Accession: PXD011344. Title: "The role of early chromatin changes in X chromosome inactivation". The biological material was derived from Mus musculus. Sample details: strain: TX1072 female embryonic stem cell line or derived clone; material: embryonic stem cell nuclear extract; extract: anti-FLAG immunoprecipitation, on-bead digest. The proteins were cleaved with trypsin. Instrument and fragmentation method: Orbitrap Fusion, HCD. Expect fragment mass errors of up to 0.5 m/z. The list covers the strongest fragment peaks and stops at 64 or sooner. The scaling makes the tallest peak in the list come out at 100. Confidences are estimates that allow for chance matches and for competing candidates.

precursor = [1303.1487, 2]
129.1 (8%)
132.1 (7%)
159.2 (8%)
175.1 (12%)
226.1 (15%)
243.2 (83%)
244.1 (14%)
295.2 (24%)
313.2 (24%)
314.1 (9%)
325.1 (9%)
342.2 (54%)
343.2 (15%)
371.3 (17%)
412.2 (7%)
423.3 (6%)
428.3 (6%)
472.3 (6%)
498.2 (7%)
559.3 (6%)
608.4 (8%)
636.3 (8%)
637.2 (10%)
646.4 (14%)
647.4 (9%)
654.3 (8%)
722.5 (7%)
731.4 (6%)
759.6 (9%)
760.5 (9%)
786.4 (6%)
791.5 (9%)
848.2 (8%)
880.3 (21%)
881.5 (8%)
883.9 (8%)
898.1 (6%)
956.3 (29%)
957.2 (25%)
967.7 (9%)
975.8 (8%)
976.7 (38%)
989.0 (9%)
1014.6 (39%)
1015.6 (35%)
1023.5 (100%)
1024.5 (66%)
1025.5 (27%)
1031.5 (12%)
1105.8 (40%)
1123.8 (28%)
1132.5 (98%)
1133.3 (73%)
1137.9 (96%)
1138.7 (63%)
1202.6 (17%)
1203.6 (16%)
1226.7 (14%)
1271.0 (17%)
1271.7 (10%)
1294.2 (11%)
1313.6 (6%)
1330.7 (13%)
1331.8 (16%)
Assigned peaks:
y1 +R	175.1
y3 +PV	371.3
y4 +T	472.3
y5 +S	559.3
y6 +S	646.4
y7 +L	759.6
y10 +PSA	1014.6
y12 +TS	1202.6
y13 +Q	1330.7
y17++	883.9
y22++	1132.5
b2 +NQ	243.2
b3 +V	342.2
b6 +PSQ	654.3
y13-NH3	1313.6
b2-NH3	226.1
b3-NH3	325.1
b6-H2O	636.3
b6-NH3	637.2
a5	498.2
y12 iso1	1203.6
Rank 1: NQVPSQPSTSTFQTSPSALSSTPVR with an M+1 precursor
Match confidence: highly likely, 85%
Modified residues: none; Calculated mass: 2603.2827 Da; Explained intensity: 32%; Bond coverage: 13 of 24; Protein: Nuclear receptor corepressor 1 (Ncor1, Q5RIM6); Residues: 2085-2109; Taxon: Mus musculus; Order not shown by the fragments: N1-Q2, P4-Q6, P7-S8, T9-F12, T14-S15, P16-A18, P23-V24